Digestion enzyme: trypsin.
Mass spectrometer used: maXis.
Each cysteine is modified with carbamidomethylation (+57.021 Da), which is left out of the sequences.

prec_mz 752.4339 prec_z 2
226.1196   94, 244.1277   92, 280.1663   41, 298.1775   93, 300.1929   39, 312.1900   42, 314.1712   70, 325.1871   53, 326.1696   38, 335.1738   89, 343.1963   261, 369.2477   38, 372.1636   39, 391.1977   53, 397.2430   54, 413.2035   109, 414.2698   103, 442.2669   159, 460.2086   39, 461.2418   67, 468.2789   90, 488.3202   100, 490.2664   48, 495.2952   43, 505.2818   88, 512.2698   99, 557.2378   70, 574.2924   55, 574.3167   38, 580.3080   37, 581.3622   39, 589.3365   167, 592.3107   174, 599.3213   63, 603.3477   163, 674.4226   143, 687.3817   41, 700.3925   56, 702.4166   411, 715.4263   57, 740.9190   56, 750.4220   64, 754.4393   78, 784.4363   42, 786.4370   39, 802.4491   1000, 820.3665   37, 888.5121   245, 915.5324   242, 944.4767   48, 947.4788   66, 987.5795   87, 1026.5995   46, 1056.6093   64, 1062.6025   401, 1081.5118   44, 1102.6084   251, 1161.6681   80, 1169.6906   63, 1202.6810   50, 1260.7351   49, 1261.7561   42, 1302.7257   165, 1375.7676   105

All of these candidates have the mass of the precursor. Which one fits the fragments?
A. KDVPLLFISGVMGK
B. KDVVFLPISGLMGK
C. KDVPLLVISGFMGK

Candidate B: KDVVFLPISGLMGK.

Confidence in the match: 99%
Peaks accounted for:
mz,ion
335.1738,y3
505.2818,y5
592.3107,y6
802.4491,y8
915.5324,y9
1062.6025,y10
1161.6681,y11
1260.7351,y12
1375.7676,y13
244.1277,b2
343.1963,b3
442.2669,b4
589.3365,b5
702.4166,b6
1056.6093,b10
1169.6906,b11
687.3817,y7-H2O
784.4363,y8-H2O
226.1196,b2-H2O
325.1871,b3-H2O
326.1696,b3-NH3
414.2698,a4
674.4226,a6
280.1663,internal PIS-H2O
298.1775,internal PIS
314.1712,internal DVV
461.2418,internal DVVF
468.2789,internal PISGL
599.3213,internal PISGLM